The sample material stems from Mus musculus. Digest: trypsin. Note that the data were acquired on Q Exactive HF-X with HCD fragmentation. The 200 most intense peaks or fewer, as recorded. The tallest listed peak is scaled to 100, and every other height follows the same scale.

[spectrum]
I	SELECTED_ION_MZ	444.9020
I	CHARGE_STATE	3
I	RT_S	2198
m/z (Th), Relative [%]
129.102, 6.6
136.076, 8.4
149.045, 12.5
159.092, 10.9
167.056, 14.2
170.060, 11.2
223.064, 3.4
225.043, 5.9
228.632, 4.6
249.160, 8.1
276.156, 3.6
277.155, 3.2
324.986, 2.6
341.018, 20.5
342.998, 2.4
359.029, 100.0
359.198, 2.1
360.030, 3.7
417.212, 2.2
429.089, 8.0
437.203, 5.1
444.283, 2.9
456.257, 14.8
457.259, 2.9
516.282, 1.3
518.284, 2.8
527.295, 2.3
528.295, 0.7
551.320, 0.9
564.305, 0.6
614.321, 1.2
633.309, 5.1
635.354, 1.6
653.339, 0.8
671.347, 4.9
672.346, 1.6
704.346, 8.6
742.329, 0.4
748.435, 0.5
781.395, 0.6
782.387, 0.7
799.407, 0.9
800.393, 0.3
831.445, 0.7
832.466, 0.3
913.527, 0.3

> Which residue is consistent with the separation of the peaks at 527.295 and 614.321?
The spacing comes out at 87.026. That corresponds to serine (S), residue mass 87.032.

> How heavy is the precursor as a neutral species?
Subtract 1.00728 from the m/z and multiply the result by 3: 1331.684 Da.

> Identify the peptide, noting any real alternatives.
YIASVQGSAPSPR [0.99]

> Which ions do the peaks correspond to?
imm. Y 136.076; y4++ 228.632; a2 249.160; b2 277.155; b4-H2O 417.212; y4 456.257; y4 13C 457.259; b5-H2O 516.282; y5 527.295; y5 13C 528.295; y6 614.321; y7-H2O 653.339; y7 671.347; y7 13C 672.346; y8-H2O 781.395; y8-NH3 782.387; y8 799.407

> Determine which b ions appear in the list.
b2.

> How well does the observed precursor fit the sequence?
The error is +0.6 ppm, given a calculated m/z of 444.9017.